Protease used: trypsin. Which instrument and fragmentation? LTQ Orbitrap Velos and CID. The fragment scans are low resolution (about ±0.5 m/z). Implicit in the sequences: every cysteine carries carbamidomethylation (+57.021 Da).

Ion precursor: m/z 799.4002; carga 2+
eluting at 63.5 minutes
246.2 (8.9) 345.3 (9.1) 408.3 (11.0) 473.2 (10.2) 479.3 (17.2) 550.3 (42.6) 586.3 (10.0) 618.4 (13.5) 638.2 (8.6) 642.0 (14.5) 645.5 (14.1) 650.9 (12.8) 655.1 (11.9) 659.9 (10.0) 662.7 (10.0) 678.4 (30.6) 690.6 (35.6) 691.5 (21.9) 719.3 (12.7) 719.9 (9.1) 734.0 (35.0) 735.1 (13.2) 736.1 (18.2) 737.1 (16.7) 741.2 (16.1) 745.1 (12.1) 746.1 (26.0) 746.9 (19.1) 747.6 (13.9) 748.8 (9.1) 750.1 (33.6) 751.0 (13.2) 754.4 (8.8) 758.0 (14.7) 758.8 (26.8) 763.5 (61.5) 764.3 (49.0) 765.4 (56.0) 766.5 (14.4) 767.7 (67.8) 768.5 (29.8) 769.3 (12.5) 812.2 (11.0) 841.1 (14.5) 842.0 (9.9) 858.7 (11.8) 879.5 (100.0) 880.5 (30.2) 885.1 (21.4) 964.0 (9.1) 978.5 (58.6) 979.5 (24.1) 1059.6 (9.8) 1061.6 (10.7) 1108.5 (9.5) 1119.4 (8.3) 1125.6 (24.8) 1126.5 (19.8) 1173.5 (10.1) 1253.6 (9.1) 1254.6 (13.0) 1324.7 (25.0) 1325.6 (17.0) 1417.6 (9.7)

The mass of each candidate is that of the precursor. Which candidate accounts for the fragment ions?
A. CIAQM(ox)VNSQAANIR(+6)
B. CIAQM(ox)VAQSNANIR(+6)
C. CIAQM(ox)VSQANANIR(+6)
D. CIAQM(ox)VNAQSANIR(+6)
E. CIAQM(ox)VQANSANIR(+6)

Best fit: A
Matched b and y ion counts: 16 for A, 13 for B, 13 for C, 14 for D and 14 for E.

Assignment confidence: 99%
What each peak is:
y8: 879.5
y9: 978.5
y7: 765.4
y5: 550.3
y6: 678.4
y8+i: 880.5
y12: 1324.7
y10: 1125.6
y9+i: 979.5
y10+i: 1126.5
y4: 479.3
y12+i: 1325.6
y7+i: 766.5
b6: 719.3
y3: 408.3
b4: 473.2
b11-17: 1173.5
b13: 1417.6
y10-17: 1108.5
y11: 1253.6
b3: 345.3
a2: 246.2
b10: 1119.4